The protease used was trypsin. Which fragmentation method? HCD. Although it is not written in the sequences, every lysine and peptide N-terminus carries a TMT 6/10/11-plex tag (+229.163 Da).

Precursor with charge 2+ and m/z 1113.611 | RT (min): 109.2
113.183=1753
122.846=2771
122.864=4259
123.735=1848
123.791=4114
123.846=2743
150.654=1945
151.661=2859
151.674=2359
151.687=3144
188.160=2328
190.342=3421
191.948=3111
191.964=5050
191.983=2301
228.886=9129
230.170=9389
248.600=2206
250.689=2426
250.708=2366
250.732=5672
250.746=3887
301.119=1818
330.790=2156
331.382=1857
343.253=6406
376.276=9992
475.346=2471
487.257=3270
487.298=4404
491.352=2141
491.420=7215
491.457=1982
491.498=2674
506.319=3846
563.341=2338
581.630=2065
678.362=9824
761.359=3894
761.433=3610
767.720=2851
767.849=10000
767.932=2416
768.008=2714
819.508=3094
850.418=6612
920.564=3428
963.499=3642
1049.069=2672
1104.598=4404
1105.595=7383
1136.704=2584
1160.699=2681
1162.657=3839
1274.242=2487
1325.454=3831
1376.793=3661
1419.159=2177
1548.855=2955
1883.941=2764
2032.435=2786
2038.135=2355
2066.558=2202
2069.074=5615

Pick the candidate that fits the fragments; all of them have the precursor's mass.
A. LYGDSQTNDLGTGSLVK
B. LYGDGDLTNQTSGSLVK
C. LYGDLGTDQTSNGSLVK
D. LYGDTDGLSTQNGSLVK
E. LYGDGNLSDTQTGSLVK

Answer B: LYGDGDLTNQTSGSLVK.

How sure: very strong, 99%
Peak annotations: 376.276: y1; 678.362: b4; 230.170: tag ion; 850.418: b6; 343.253: b1; 1104.598: precursor-H2O^2; 506.319: b2; 1162.657: y9; 1376.793: y11; 963.499: b7; 920.564: y7; 819.508: y6; 1548.855: y13; 1883.941: y16; 475.346: y2; 563.341: b3